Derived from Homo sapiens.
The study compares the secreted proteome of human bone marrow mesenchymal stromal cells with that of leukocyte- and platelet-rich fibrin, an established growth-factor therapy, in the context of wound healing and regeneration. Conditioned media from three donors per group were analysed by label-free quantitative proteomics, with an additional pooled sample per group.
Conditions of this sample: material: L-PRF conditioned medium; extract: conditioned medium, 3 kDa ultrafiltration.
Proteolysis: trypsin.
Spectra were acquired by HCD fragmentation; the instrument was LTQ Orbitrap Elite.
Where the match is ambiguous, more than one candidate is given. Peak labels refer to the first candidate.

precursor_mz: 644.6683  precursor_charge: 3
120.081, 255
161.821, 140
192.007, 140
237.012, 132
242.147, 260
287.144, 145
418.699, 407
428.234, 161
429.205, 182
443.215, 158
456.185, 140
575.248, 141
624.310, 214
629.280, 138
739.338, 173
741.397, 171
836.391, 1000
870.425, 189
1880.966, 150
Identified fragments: 624.31 = y5 | 739.34 = y6 +D | 836.39 = y7 +P | 418.70 = y7^2 | 242.15 = b2 +IQ | 428.23 = b3 +W | 741.40 = b6 +LEA | 870.43 = b7 +E | 443.22 = int LEAE | 456.19 = int PDGW | 120.08 = Imm-F
Peptide matches: {"IQWLEAEIIPDGWFSK": "90%"}
Monoisotopic mass: 1930.9829 Da
Precursor error: +0.1 ppm
Bonds covered: 7 of 15
Protein: Follistatin-related protein 1 (FSTL1, Q12841)
Protein's organism: Homo sapiens
Specificity: one end was not made by the enzyme